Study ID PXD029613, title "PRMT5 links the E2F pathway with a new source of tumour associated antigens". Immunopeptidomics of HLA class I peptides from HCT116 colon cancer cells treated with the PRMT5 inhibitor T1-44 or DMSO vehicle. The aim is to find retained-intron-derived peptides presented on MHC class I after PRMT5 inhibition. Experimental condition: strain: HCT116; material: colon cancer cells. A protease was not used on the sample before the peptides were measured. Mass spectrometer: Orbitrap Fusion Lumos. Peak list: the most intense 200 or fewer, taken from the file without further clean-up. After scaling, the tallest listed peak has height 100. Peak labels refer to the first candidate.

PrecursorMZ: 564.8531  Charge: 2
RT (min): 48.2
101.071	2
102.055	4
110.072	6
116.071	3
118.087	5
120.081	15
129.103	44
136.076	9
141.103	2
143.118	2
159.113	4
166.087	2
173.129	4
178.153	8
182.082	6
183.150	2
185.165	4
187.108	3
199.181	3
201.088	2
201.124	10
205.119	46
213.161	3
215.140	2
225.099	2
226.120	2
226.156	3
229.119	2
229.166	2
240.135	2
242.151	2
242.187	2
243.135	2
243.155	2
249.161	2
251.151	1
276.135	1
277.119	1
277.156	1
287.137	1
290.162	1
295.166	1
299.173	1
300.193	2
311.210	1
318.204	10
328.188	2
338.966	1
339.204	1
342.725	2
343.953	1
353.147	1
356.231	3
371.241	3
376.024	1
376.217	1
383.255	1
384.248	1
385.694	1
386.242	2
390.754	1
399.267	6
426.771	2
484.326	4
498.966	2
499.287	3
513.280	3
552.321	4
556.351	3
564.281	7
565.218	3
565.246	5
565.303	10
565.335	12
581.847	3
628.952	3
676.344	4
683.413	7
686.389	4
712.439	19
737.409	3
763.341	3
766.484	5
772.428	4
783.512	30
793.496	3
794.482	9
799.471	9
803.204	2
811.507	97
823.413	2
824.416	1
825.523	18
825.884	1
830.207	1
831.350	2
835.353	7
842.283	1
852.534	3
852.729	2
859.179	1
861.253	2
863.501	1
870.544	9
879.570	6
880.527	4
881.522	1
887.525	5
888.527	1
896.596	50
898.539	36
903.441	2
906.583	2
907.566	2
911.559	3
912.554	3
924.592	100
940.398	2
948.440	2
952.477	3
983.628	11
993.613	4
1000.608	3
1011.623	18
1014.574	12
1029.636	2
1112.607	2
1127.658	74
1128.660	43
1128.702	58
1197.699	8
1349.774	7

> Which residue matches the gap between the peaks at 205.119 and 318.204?
The separation is 113.085, consistent with leucine or isoleucine (L/I) at residue mass 113.084.

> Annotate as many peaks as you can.
| m/z | ion |
|---|---|
| 118.09 | y1 +V |
| 205.12 | y2 +S |
| 318.20 | y3 +I |
| 887.53 | y8 |
| 1000.61 | y9 +L |
| 242.19 | b2 +KL |
| 356.23 | b3 +N |
| 484.33 | b4 +K |
| 712.44 | b6 +DI |
| 811.51 | b7 +V |
| 924.59 | b8 +I |
| 1011.62 | b9 +S |
| 187.11 | y2-H2O |
| 300.19 | y3-H2O |
| 339.20 | b3-NH3 |
| 793.50 | b7-H2O |
| 794.48 | b7-NH3 |
| 906.58 | b8-H2O |
| 907.57 | b8-NH3 |
| 993.61 | b9-H2O |
| 783.51 | a7 |
| 896.60 | a8 |
| 983.63 | a9 |
| 1128.70 | parent |
| 328.19 | internal-DIV |
| 888.53 | y8 isotope |

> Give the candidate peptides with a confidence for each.
1) KLNKDIVISV 0.99

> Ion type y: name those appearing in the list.
y1, y2, y3, y8 and y9.